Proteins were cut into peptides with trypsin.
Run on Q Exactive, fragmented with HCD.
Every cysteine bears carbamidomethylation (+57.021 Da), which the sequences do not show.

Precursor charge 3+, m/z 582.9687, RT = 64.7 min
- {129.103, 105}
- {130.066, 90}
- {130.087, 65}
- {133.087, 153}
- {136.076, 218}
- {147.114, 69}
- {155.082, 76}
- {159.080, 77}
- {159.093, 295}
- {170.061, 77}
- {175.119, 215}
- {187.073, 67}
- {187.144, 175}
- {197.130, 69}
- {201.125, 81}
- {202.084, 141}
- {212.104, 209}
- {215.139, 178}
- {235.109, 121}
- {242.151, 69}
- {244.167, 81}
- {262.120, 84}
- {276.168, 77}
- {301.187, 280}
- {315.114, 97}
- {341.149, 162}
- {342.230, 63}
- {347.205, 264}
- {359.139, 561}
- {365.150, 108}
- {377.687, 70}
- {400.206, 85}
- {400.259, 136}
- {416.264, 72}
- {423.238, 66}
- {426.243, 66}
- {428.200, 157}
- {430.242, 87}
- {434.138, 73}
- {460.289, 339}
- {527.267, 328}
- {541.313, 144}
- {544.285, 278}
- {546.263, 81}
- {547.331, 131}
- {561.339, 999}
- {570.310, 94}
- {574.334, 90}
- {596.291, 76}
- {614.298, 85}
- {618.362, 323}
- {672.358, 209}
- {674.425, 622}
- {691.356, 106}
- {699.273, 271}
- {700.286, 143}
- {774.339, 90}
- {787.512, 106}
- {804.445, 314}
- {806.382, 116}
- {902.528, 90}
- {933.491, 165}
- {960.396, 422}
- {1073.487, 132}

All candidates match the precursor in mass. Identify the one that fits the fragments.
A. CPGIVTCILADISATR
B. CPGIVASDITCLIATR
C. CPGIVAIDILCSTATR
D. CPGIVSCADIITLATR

Answer: D

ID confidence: near certain
Identified fragments:
ion	m/z
y1	175.119
y2	276.168
b3	315.114
y3	347.205
a4	400.206
b4	428.200
int(SCAD)	434.138
y4	460.289
b5	527.267
y5	561.339
b6-H2O	596.291
b6	614.298
y6	674.425
b7	774.339
y7	787.512
y8	902.528
b9	960.396
b10	1073.487